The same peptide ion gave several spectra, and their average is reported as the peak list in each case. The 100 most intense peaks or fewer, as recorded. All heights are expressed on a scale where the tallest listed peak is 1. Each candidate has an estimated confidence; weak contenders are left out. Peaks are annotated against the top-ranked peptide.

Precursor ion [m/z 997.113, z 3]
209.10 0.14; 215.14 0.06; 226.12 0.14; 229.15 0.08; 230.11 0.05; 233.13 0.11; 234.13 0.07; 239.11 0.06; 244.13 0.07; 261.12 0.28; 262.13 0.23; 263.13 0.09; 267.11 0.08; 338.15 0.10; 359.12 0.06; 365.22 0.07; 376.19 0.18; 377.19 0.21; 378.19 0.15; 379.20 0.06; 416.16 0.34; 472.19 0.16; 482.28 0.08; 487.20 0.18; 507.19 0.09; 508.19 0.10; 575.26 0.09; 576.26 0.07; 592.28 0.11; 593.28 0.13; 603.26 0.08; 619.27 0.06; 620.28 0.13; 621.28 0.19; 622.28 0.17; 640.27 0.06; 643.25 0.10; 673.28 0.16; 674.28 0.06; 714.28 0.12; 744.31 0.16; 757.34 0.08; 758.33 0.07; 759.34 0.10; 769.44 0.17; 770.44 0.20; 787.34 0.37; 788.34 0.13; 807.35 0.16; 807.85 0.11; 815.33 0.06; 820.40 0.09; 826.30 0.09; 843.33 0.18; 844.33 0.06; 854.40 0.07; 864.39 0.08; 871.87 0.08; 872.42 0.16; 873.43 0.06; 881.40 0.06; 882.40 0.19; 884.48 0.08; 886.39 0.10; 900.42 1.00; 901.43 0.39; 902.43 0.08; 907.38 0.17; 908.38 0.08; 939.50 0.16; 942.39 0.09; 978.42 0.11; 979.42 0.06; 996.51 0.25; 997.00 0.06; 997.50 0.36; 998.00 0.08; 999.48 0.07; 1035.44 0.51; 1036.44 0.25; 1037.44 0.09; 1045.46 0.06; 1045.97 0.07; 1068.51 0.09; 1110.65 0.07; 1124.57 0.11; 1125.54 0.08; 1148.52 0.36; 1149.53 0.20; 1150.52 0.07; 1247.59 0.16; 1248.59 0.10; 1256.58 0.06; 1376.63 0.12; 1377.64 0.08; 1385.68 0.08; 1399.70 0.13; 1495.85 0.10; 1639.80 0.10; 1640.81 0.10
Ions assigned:
y3: 416.16
y4: 487.20
y5: 673.28
y6: 744.31
y7: 907.38
y8: 978.42
y9: 1035.44
y10: 1148.52
y11: 1247.59
y12: 1376.63
y20^2: 1045.46
b2: 209.10
b3: 338.15
b7: 640.27
b8: 787.34
b9: 900.42
b11: 1068.51
b12: 1125.54
b13: 1256.58
b17^2: 807.35
b18^2: 871.87
b9-18: 882.40
a8: 759.34
a9: 872.42
internal-PAG: 226.12
internal-HE-28: 239.11
internal-HE: 267.11
internal-PAGMD: 472.19
y5 isotope: 674.28
b8 isotope: 788.34
b17^2 isotope: 807.85
a9 isotope: 873.43
b9 isotope: 901.43
b9 2nd isotope: 902.43
y7 isotope: 908.38
y8 isotope: 979.42
y9 isotope: 1036.44
y9 2nd isotope: 1037.44
y20^2 isotope: 1045.97
y10 isotope: 1149.53
y10 2nd isotope: 1150.52
y11 isotope: 1248.59
y12 isotope: 1377.64
Shortlist:
- AHEGSTGFIPAGMDGNAEVIGAYAWAHEM, probability 99%
PTMs: none | Chemical formula: C131H189N35O42S2

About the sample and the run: Taxonomy: Escherichia coli. Peptide fragmentation: HCD.